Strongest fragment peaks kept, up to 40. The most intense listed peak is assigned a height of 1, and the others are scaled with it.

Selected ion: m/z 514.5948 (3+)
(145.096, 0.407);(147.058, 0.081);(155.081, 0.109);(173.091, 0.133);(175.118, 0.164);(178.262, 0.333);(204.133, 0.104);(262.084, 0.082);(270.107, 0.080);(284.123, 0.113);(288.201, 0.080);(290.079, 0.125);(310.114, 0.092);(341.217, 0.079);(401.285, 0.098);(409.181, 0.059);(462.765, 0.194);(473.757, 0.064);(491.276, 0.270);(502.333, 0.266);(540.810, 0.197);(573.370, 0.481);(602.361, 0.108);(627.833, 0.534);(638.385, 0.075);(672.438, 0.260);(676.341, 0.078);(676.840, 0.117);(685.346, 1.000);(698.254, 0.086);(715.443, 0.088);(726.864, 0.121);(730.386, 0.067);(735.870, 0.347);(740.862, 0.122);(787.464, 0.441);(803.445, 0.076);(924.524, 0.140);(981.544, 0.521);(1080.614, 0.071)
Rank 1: ATDC(+71.04)VGHDVATLLR
P(correct): 0.90
Formula: C64H108N20O22S | Precursor mass error: -2.7 ppm | Explained intensity: 82% | Cleavages seen: 13 of 13 | Protein match: hexokinase (HK1, A0A8I5P3E1) | Position in protein: 629-642 | Measured neutral mass: 1540.763 Da | Order not shown by the fragments: none
Assignments: a2 at 145.10, b2-18 at 155.08, b2 at 173.09, y1 at 175.12, DC(+71.04)-28 internal at 262.08, b3-18 at 270.11, y2 at 288.20, DC(+71.04) internal at 290.08, GHD internal at 310.11, y3 at 401.29, VGHD internal at 409.18, y8(2+) at 462.77, y9(2+) at 491.28, y4 at 502.33, y10(2+) at 540.81, y5 at 573.37, y11(2+) at 627.83, y6 at 672.44, y12-18(2+) at 676.34, y12-18(2+) M+1 at 676.84, y12(2+) at 685.35, y13-18(2+) at 726.86, y13(2+) at 735.87, y7 at 787.46, y8 at 924.52, y9 at 981.54, y10 at 1080.61

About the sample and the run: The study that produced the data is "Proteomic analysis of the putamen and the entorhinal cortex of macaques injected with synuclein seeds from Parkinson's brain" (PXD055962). Experimental condition: organism: Papio (baboon). Proteins were proteolysed with trypsin. For these measurements the instrument was Orbitrap Fusion Lumos and fragmentation was done by HCD.